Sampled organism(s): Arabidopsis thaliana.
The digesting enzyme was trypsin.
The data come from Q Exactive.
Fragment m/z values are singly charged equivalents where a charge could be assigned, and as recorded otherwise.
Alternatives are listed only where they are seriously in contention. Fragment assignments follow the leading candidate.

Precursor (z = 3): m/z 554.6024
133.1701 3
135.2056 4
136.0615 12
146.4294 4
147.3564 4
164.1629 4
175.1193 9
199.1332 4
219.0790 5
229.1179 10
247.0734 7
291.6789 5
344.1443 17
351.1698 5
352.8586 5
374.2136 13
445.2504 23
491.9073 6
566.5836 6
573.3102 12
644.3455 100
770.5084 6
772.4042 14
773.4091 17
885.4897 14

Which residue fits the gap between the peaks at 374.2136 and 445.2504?
Observed 71.0368, residue mass 71.0371, matched to alanine (A).

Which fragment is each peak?
175.1193 [y_1] | 374.2136 [y_3] | 445.2504 [y_4] | 573.3102 [y_5] | 644.3455 [y_6] | 772.4042 [y_7] | 885.4897 [y_8] | 229.1179 [b_2] | 344.1443 [b_3] | 219.0790 [MS internal] | 247.0734 [DM internal]

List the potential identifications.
{"IDDMSSQLQAQAAQR": "99%"}

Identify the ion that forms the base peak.
The signal at m/z 644.3455 corresponds to y_6, namely the last 6 residues (AQAAQR), charge 1+.

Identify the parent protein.
Nascent polypeptide-associated complex subunit alpha-like protein 4 (At4g10480, Q9SZY1), residues 123 to 137; it is shared, with other genes numbering 1.

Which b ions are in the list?
b2 and b3.

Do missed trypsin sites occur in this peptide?
Zero.